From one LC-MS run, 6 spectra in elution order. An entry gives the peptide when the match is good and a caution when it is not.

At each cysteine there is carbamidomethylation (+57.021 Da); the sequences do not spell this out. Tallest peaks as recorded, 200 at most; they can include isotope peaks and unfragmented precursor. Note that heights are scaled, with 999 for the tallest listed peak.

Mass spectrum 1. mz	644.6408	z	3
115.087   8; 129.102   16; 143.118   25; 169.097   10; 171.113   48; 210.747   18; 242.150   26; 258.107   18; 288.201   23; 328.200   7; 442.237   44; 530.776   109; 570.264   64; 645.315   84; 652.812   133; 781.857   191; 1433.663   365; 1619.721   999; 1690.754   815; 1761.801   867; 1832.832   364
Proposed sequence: VAAAGEEEDTERGGGGLASR
P(correct): 0.90
Other candidates: nothing close
Modified residues: none; Elemental formula: C76H126N26O33; Calculated monoisotopic mass: 1930.8981 Da; Bonds covered: 8 of 19; From protein: RNA helicase (CHLRE_12g513701v5, A0A2K3D3N2); Protein positions: 825-844; Observed mass: 1930.901 Da; Residues whose order the peaks leave open: E8-D9, T10-R20
Assignments: 143.118 (a2); 171.113 (b2); 242.150 (b3); 258.107 (internal AGE); 530.776 (y11(2+)); 652.812 (y13(2+)); 781.857 (y15(2+)); 1433.663 (y14); 1619.721 (y16); 1690.754 (y17); 1761.801 (y18); 1832.832 (y19)

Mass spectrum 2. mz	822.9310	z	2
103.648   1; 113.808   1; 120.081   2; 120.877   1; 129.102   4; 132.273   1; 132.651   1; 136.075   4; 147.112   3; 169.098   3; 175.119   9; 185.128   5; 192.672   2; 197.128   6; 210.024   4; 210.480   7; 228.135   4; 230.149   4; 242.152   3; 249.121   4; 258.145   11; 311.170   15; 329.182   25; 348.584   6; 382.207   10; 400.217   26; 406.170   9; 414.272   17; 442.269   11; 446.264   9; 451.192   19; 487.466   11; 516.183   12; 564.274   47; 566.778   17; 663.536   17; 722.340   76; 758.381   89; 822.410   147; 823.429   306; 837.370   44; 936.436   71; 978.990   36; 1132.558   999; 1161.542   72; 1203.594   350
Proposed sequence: ALSGIAPVVDASSSQSR
P(correct): 0.90
Other candidates: nothing close
Modified residues: none; Elemental formula: C68H117N21O26; Calculated monoisotopic mass: 1643.8479 Da; Bonds covered: 9 of 16; From protein: CCB4 (CHLRE_08g382300v5, A5H8I1); Protein positions: 81-97; Observed mass: 1643.847 Da; Residues whose order the peaks leave open: A1-L2, S3-G4, P7-V8, A11-S12, S13-S16
Assignments: 169.098 (internal AP); 175.119 (y1); 185.128 (b2); 197.128 (internal PV); 242.152 (internal GIA); 258.145 (internal LSG); 311.170 (b4-H2O); 329.182 (b4); 414.272 (a5); 442.269 (b5); 564.274 (y5); 566.778 (y11(2+)); 722.340 (y7); 837.370 (y8); 936.436 (y9); 1132.558 (y11); 1203.594 (y12)

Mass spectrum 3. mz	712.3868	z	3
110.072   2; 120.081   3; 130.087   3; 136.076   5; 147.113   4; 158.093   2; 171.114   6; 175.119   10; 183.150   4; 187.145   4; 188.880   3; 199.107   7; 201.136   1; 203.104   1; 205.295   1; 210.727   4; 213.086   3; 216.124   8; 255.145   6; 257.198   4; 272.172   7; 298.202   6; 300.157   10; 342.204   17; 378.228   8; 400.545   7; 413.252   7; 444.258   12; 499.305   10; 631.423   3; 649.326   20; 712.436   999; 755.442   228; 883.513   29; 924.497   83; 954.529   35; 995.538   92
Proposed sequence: VAEVAAAGGSSPLAAQPLTPATR
P(correct): 0.90
Other candidates: nothing close
Modified residues: none; Elemental formula: C92H155N27O31; Calculated monoisotopic mass: 2134.1382 Da; Bonds covered: 7 of 22; From protein: Uncharacterized protein (CHLRE_01g012350v5, A0A2K3E5I9); Protein positions: 600-622; Observed mass: 2134.139 Da; Residues whose order the peaks leave open: V1-A2, V4-A14, P17-T19, P20-T22
Assignments: 158.093 (y1-NH3); 171.114 (b2); 175.119 (y1); 199.107 (internal TP); 300.157 (b3); 378.228 (y7(2+)); 444.258 (y4); 755.442 (y7); 883.513 (y8); 954.529 (y9)

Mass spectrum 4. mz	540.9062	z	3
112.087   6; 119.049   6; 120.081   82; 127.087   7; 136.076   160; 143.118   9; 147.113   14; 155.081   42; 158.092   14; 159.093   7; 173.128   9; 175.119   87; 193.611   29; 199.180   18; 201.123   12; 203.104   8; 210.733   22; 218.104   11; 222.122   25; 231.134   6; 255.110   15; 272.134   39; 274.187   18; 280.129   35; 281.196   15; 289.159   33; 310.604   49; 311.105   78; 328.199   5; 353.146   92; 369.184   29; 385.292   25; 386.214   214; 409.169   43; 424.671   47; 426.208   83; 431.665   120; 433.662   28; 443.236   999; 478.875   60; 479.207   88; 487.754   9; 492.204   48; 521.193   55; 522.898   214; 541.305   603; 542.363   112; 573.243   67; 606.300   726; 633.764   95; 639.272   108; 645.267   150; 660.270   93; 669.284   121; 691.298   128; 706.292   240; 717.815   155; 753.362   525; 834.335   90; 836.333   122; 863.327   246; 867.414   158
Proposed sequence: NGSSSGATSPM(ox)GGAGGGPR
P(correct): 0.60
Other candidates: nothing close
Observed mass: 1619.697 Da
Assignments: 112.087 (imm(R-NH3)); 158.092 (y1-NH3); 175.119 (y1); 193.611 (y4(2+)); 222.122 (y5(2+)); 369.184 (y4-NH3); 386.214 (y4); 426.208 (y5-NH3); 443.236 (y5)

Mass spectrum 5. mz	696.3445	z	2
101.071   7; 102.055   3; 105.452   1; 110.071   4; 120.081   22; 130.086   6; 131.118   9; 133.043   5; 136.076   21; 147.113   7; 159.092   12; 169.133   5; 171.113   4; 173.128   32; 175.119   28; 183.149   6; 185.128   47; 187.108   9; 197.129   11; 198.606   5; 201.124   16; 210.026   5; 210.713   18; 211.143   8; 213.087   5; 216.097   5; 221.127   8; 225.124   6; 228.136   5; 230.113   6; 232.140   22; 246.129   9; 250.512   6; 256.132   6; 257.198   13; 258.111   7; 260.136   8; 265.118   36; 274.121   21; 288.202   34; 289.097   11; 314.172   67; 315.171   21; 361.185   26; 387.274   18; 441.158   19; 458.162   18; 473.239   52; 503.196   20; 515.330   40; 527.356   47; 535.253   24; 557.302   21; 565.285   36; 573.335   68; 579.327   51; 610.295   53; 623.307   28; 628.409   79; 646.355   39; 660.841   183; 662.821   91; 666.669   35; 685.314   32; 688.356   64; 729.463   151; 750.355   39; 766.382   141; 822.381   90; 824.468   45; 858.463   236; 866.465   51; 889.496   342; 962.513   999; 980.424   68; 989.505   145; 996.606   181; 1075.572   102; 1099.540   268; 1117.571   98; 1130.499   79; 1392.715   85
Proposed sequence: GGSDWCTIQVLR
P(correct): 0.90
Other candidates: nothing close
Modified residues: only the fixed ones; Elemental formula: C59H94N18O19S; Calculated monoisotopic mass: 1390.6663 Da; Bonds covered: 8 of 11; Observed mass: 1390.674 Da; Residues whose order the peaks leave open: G1-D4
Assignments: 101.071 (imm(Q)); 133.043 (imm(C(cam))); 159.092 (imm(W)); 175.119 (y1); 288.202 (y2); 387.274 (y3); 503.196 (b5); 515.330 (y4); 628.409 (y5); 729.463 (y6); 889.496 (y7); 1075.572 (y8)

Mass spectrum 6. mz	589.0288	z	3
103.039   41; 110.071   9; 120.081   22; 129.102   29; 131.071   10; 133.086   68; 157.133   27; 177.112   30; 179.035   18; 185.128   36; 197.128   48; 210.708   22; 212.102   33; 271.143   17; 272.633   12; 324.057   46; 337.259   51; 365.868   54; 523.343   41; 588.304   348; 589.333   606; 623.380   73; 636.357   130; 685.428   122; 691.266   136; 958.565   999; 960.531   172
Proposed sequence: ALLPVANKPLISYPLR
P(correct): 0.60
Other candidates: nothing close
Observed mass: 1764.065 Da
Assignments: 157.133 (a2); 185.128 (b2); 197.128 (internal PV); 958.565 (y8)

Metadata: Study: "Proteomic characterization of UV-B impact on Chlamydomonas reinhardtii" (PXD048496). Species sampled: Chlamydomonas reinhardtii. Recorded for this sample: material: cells, membrane-enriched pellet; treatment: UV-B; time: 16 h; medium: High Salt Medium. The proteins had been digested by trypsin. Data acquired on Q Exactive HF.